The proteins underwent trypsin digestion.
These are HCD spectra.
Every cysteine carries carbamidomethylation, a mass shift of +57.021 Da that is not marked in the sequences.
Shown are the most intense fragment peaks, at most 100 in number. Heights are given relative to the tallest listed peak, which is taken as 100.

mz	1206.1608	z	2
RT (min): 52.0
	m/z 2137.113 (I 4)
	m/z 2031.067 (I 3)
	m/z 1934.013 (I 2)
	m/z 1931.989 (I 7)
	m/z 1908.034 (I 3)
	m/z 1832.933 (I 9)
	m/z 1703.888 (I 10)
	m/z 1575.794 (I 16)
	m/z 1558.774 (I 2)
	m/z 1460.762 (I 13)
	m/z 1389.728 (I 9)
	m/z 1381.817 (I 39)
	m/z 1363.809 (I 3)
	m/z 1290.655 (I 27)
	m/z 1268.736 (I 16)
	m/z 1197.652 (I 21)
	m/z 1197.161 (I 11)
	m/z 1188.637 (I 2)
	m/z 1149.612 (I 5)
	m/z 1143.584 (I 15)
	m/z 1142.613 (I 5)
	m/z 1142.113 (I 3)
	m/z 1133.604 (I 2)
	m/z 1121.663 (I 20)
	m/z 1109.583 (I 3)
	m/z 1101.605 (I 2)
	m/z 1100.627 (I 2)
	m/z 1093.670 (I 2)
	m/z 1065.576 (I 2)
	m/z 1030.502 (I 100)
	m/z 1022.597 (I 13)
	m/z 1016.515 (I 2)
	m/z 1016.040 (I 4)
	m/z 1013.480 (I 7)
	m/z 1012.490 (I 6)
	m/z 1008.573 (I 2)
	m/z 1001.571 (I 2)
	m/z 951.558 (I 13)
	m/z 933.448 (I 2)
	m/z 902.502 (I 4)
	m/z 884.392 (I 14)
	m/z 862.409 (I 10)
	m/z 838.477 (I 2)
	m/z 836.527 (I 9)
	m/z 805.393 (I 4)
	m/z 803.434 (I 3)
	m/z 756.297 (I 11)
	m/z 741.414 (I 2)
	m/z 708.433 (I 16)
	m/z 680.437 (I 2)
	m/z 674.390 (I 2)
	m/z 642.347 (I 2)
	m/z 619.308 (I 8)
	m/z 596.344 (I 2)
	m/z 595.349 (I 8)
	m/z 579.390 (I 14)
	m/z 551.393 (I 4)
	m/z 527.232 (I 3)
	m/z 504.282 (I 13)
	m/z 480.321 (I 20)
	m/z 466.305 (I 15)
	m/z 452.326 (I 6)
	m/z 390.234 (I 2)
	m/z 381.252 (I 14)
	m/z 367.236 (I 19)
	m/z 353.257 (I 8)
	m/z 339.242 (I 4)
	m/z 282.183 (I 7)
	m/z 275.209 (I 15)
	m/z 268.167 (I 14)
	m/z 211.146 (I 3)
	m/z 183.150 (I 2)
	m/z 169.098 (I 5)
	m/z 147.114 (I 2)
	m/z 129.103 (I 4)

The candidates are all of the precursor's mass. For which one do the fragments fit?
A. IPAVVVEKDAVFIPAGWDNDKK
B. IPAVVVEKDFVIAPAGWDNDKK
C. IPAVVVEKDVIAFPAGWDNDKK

Answer: A
How many b and y ions does each candidate match? 35 for A, 29 for B and 29 for C.

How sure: 99%
Fragment annotation:
ion	m/z
y1-H2O	129.103
y1	147.114
int PA	169.098
a2	183.150
b2	211.146
int PAV	268.167
y2	275.209
b3	282.183
a4	353.257
int PAVV	367.236
b4	381.252
y3	390.234
a5	452.326
int PAVVV	466.305
b5	480.321
y4	504.282
a6	551.393
b6	579.390
int PAVVVE	595.349
y5	619.308
a7	680.437
b7	708.433
y6	805.393
b8	836.527
y7	862.409
y8	933.448
b9	951.558
y9-H2O	1012.490
y9-NH3	1013.480
y18^2	1016.040
b10	1022.597
y9	1030.502
y19^2	1065.576
a11	1093.670
b11	1121.663
y10	1143.584
y21^2	1149.612
parent-H2O^2	1197.161
parent-NH3^2	1197.652
b12	1268.736
y11	1290.655
b13-H2O	1363.809
b13	1381.817
y12	1389.728
y13	1460.762
y14-NH3	1558.774
y14	1575.794
y15	1703.888
y16	1832.933
b18	1908.034
y17	1931.989
y18	2031.067
b20	2137.113